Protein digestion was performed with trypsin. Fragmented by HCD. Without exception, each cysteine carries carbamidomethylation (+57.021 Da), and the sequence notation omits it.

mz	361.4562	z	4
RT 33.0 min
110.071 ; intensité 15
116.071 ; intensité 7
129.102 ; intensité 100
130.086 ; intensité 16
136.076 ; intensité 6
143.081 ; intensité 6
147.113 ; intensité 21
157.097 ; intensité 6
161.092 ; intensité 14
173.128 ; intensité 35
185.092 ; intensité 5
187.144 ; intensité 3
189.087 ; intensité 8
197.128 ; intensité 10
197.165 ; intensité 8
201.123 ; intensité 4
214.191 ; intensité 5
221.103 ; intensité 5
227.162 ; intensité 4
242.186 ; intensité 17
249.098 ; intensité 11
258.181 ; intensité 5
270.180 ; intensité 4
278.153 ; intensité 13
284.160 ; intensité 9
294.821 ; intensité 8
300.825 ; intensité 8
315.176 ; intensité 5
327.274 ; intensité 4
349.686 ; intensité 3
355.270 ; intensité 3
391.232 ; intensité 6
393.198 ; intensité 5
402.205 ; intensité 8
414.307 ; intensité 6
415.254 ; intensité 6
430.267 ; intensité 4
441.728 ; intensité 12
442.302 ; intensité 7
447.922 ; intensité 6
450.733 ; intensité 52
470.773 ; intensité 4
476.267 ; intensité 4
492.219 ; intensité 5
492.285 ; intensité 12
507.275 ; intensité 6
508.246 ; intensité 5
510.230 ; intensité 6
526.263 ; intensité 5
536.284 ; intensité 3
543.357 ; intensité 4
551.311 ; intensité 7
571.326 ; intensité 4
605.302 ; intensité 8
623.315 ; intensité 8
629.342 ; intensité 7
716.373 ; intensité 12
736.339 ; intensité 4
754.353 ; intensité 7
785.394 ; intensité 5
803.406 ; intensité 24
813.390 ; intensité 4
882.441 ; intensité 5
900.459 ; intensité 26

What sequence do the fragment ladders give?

The precursor's neutral mass is 1441.796 Da, given m/z 361.4562 and charge 4+.

y ions in order from the C-terminus, measured from water plus a proton (19.018):
y1 147.113: +128.095 = K
y2 278.153: +131.040 = M
y3 391.232: +113.079 = L/I
y4 492.285: +101.053 = T
y5 629.342: +137.057 = H
y6 716.373: +87.031 = S
y7 803.406: +87.033 = S
y8 900.459: +97.053 = P
Intact peptide (MH+) less the final y ion: 542.34 = an unread stretch

The b ions, taken from the N-terminus, build up from a proton (1.007):
b2 189.087: +188.080 = a gap that may be G + M, or S + T (this step gives no order)
b4 430.267: +241.180 = a gap that may be K + L/I (this step gives no order)

Joining the ladders at b 430.267 and y 900.459: 113.08 = L/I

These singly charged ions give only part of the sequence: [188.080 Da][241.180 Da]LPSSHTLMK. Any L could be I.

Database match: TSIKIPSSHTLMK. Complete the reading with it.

188.080: TS, 188.080 by calculation
241.180: IK, 241.179 by calculation
The whole peptide comes to 1441.796 Da, against 1441.796 measured.

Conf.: high, 99%
Annotation: 129.102 y1-H2O, 450.733 y8 2+, 173.128 int. SI-CO, 900.459 y8, 803.406 y7, 147.113 y1, 242.186 int. IK, 130.086 y1-NH3, 110.071 imm. H, 161.092 a2, 278.153 y2, 492.285 y4, 716.373 y6, 441.728 y8-H2O 2+, 284.160 b3-H2O, 300.825 y8 3+, 189.087 b2, 623.315 int. PSSHTL, 402.205 y7 2+, 442.302 int. SIKI, 629.342 y5, 507.275 y9 2+, 447.922 y12 3+, 391.232 y3, 510.230 int. PSSHT, 157.097 int. PS-CO, 882.441 y8-H2O, 185.092 int. PS, 785.394 y7-H2O, 393.198 y7-H2O 2+, 315.176 y5 2+, 214.191 int. IK-CO, 201.123 int. SI, 476.267 b9 2+, 430.267 b4, 571.326 y10 2+, 355.270 int. IKI, 349.686 y6-H2O 2+